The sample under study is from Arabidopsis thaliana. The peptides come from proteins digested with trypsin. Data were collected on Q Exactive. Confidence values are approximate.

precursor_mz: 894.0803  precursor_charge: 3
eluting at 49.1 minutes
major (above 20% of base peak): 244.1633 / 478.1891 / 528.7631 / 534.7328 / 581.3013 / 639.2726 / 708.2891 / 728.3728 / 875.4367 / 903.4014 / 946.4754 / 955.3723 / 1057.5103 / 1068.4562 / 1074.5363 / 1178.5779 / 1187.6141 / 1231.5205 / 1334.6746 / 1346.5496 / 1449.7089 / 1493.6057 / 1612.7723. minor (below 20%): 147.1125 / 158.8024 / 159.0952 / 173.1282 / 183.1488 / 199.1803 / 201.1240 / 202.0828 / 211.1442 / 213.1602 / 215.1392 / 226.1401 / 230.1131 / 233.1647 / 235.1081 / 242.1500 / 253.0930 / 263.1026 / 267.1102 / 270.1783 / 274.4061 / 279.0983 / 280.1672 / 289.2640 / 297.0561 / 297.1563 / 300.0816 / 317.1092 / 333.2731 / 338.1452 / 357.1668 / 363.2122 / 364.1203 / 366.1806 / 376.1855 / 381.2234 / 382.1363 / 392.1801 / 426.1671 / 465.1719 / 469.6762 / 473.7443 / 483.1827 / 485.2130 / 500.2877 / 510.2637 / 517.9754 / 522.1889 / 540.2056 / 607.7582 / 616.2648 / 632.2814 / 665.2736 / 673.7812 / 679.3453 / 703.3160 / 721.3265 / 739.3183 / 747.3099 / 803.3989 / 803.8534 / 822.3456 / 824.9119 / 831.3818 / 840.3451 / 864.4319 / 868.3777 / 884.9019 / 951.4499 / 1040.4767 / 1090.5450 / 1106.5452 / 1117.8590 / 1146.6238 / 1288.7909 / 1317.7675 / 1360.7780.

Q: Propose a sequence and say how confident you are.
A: HDETGVSNDLYDFLQAFFAEHPK
Probability: 0.99

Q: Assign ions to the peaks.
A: y1 +K at 147.11 | y2 +P at 244.16 | y3 +H at 381.22 | y4 +E at 510.26 | y5 +A at 581.30 | y6 +F at 728.37 | y7 +F at 875.44 | y8 +A at 946.48 | y8^2 at 473.74 | y9 +Q at 1074.54 | y10 +L at 1187.61 | y11 +F at 1334.67 | y12 +D at 1449.71 | y13 +Y at 1612.77 | b2 +HD at 253.09 | b3 +E at 382.14 | b4 +T at 483.18 | b5 +G at 540.21 | b6 +V at 639.27 | b8 +SN at 840.35 | b9 +D at 955.37 | b9^2 at 478.19 | b10 +L at 1068.46 | b10^2 at 534.73 | b11 +Y at 1231.52 | b11^2 at 616.26 | b12 +D at 1346.55 | b12^2 at 673.78 | b13 +F at 1493.61 | b13^2 at 747.31 | b14^2 +L at 803.85 | b16^2 +QA at 903.40 | y3-18 at 363.21 | y9-17 at 1057.51 | y9-18^2 at 528.76 | b3-18 at 364.12 | b4-18 at 465.17 | b5-18 at 522.19 | b7-18 at 708.29 | b8-18 at 822.35 | b9-17^2 at 469.68 | b11-17^2 at 607.76 | internal-SN at 202.08 | internal-DF-28 at 235.11 | internal-LQ at 242.15 | internal-DF at 263.10 | internal-EH at 267.11 | internal-YD at 279.10 | internal-SND at 317.11 | internal-AEH at 338.15 | internal-AFF at 366.18 | internal-DFL at 376.19 | internal-DLY at 392.18 | internal-YDF at 426.17 | internal-FAEH at 485.21